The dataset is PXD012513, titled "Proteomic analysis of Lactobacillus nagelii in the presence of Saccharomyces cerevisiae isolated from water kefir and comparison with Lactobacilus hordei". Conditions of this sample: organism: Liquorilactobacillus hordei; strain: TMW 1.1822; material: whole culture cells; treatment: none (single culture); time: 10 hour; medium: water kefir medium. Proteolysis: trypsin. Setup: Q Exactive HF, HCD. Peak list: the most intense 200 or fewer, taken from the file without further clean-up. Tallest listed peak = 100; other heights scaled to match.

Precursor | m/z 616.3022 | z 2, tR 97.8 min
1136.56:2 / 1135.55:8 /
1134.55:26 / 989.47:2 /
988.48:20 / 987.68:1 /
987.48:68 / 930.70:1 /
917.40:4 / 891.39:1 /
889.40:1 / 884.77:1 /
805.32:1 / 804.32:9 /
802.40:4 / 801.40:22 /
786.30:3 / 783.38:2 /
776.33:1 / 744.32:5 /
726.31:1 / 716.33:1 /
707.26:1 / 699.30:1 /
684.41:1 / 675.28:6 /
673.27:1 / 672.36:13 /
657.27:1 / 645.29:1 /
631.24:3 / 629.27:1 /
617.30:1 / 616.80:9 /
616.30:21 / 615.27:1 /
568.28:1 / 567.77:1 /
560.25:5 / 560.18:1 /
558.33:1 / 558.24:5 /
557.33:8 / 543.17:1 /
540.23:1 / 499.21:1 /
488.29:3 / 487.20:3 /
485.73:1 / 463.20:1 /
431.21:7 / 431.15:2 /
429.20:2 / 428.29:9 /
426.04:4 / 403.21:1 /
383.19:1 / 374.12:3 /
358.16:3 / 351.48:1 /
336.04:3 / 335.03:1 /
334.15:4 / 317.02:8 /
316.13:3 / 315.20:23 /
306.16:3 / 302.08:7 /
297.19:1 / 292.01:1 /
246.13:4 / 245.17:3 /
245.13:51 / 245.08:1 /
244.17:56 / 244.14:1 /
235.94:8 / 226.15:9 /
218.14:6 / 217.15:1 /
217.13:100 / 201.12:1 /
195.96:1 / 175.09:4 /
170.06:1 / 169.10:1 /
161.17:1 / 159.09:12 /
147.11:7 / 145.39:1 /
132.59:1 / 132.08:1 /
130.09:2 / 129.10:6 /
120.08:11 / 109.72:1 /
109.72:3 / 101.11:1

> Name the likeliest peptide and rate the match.
PFWEDEIAPK
Confidence in the match: almost certain, 99%
Competing matches: -

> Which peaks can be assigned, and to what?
{"217.13": "a2", "987.48": "y8", "244.17": "y2", "245.13": "b2", "1134.55": "y9", "315.20": "y3", "801.40": "y7", "616.30": "p++", "988.48": "y8 iso1", "672.36": "y6", "159.09": "imm. W", "120.08": "imm. F", "616.80": "p++ iso1", "226.15": "y2-H2O", "428.29": "y4", "804.32": "b6", "1135.55": "y9 iso1", "557.33": "y5", "431.21": "b3", "147.11": "y1", "218.14": "a2 iso1", "129.10": "y1-H2O", "675.28": "b5", "560.25": "b4", "917.40": "b7", "802.40": "y7 iso1", "334.15": "int. FW", "246.13": "b2 iso1", "374.12": "int. EDE", "245.17": "y2 iso1", "316.13": "int. WE", "306.16": "int. FW-CO", "487.20": "int. EDEI", "358.16": "int. DEI", "786.30": "b6-H2O", "429.20": "int. DEIA", "1136.56": "y9 iso2", "130.09": "y1-NH3", "783.38": "y7-H2O", "485.73": "y8-NH3++", "567.77": "y9++", "169.10": "int. AP", "463.20": "int. FWE", "776.33": "a6", "558.33": "y5 iso1", "657.27": "b5-H2O", "889.40": "a7", "568.28": "y9++ iso1", "101.11": "imm. K"}